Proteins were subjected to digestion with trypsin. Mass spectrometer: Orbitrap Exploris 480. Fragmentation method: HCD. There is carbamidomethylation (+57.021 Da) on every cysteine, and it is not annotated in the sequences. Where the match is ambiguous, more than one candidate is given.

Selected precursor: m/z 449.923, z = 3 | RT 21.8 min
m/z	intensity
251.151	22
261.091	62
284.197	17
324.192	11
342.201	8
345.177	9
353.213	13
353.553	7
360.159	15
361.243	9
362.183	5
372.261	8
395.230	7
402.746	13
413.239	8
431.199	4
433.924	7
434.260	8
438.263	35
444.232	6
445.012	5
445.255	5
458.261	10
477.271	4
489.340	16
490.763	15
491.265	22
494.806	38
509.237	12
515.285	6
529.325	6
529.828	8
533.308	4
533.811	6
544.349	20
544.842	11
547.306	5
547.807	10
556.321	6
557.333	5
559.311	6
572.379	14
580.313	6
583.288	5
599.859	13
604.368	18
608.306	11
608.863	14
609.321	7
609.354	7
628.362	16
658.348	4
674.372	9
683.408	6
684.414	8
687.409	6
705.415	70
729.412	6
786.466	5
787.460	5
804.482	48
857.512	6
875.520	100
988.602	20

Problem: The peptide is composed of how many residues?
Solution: 12 residues long.

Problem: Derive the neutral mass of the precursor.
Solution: 1346.747 Da, from (m/z − 1.00728) × 3.

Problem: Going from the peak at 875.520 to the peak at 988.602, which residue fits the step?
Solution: The match is leucine or isoleucine (L/I): gap 113.082, residue mass 113.084.

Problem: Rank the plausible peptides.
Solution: MEVIAVTDKITK
Match probability: 0.99

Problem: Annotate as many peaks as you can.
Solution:
875.520 → y8
705.415 → y6
261.091 → b2
804.482 → y7
494.806 → y9(2+)
438.263 → y8(2+)
988.602 → y9
604.368 → y5
284.197 → VIA internal
489.340 → y4
360.159 → b3
608.863 → y11(2+)
402.746 → y7(2+)
353.213 → y6(2+)
599.859 → y11-H2O(2+)
324.192 → EVI-H2O internal
458.261 → TDKI internal
361.243 → y3
345.177 → TDK internal
413.239 → EVIA internal
342.201 → EVI internal
857.512 → y8-H2O
687.409 → y6-H2O
786.466 → y7-H2O
787.460 → y7-NH3
Looks chimeric with: HLEEVKPFLQSIKPK/4 at m/z 449.01, with b2 251.151, y3 372.261, b4 509.237, y5 572.379, b5 608.306